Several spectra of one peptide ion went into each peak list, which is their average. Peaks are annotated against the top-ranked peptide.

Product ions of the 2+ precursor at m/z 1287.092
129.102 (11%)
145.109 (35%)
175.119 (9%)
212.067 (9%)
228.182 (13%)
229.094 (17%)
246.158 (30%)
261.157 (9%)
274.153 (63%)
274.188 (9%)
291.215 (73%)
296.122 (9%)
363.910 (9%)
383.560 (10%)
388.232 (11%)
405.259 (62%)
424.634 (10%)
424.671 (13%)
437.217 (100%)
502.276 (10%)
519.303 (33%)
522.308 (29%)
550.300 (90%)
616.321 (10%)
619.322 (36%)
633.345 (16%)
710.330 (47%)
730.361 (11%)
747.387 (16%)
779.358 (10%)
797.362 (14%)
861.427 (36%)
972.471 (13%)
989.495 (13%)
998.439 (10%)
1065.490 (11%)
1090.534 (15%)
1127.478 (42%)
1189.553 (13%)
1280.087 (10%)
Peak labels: 437.22 b2, 550.30 b3, 291.22 y1, 274.15 b1, 405.26 y2, 710.33 b4, 1127.48 b8, 861.43 y6, 145.11 whole tag, 519.30 y3, 246.16 a1, 522.31 a3, 229.09 int. NN, 633.35 y4, 747.39 y5, 1090.53 y8, 797.36 b5, 989.50 y7, 972.47 y7-NH3, 730.36 y5-NH3, 388.23 y2-NH3, 502.28 y3-NH3, 998.44 b7, 779.36 b5-H2O, 616.32 y4-NH3, 274.19 y1-NH3
Leading candidate: [+144.1021]-EYIC[+57.0215]SSNELNETQNNNNNK[+144.1021]
Match probability: 99%
Mods: an iTRAQ 4-plex tag on the N-terminus, carbamidomethylation on C4 and an iTRAQ 4-plex tag on K19
Matched intensity: 83%
Cleavages seen: 15 of 18

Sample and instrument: Species of origin: Plasmodium falciparum. Method used for fragmentation: HCD.